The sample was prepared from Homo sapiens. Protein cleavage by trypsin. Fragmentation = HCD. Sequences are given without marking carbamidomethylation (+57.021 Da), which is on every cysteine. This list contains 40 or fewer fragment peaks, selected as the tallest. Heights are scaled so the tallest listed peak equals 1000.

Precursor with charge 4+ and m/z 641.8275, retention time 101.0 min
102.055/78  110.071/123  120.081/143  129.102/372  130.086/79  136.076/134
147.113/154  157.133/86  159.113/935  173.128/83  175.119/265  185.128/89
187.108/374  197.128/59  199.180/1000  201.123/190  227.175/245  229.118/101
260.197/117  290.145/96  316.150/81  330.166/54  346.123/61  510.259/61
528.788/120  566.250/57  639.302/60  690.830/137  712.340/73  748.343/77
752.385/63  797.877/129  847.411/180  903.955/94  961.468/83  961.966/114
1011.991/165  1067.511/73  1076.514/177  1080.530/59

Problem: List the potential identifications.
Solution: LISVETDIVVDHYKEEKFEDR
Probability correct: 99%

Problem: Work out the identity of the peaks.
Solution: 175.12 is y1 +R; 290.15 is y2 +D; 566.25 is y4 +FE; 1080.53 is y8; 690.83 is y10(2+) +HY; 748.34 is y11(2+) +D; 797.88 is y12(2+) +V; 847.41 is y13(2+) +V; 903.96 is y14(2+) +I; 961.47 is y15(2+) +D; 1011.99 is y16(2+) +T; 1076.51 is y17(2+) +E; 227.18 is b2 +LI; 1067.51 is y17-H2O(2+); 199.18 is a2; 159.11 is int SV-CO; 173.13 is int IS-CO; 187.11 is int SV; 201.12 is int IS; 229.12 is int VE; 316.15 is int SVE; 330.17 is int VET; 346.12 is int ETD; 102.06 is imm. E; 110.07 is imm. H; 120.08 is imm. F; 136.08 is imm. Y; 961.97 is y15(2+) iso1

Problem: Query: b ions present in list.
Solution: b2.

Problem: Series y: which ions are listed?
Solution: y1, y2, y4, y8, y10, y11, y12, y13, y14, y15, y16 and y17.

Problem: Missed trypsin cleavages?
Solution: The count is 2, after K14 and K17.

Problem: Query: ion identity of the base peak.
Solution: The peak at m/z 199.180 is assigned to a2, which represents the first 2 residues (LI), charge 1+, minus CO.